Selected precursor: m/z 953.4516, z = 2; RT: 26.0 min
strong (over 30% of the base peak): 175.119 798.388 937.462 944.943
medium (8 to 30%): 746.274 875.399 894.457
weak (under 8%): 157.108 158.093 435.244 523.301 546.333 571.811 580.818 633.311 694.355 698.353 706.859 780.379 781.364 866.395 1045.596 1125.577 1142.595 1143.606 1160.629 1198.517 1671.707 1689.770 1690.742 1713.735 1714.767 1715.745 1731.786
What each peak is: 175.119 (y1) | 1045.596 (y8) | 523.301 (y8 2+) | 1160.629 (y9) | 580.818 (y9 2+) | 706.859 (y11 2+) | 746.274 (b6) | 1731.786 (b14) | 866.395 (b14 2+) | 157.108 (y1-H2O) | 158.093 (y1-NH3) | 1143.606 (y9-NH3) | 571.811 (y9-H2O 2+) | 698.353 (y11-NH3 2+) | 1714.767 (b14-NH3) | 944.943 (prec-NH3 2+)
Possible sequences:
* SYNEHDDRVSFPQRR	fairly high
Modifications: none
Chemical formula: C80H120N28O27
Calculated mass: 1904.8878 Da
Bond coverage: 4 of 14
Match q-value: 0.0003
Neutral mass: 1904.889 Da

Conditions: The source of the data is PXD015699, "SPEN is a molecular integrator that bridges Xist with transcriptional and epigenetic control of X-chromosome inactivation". Derived from Mus musculus. The sample: material: nuclear extract; extract: GFP-trap immunoprecipitate. The digestion used trypsin. Spectra were acquired by HCD fragmentation; the instrument was Q Exactive HF-X.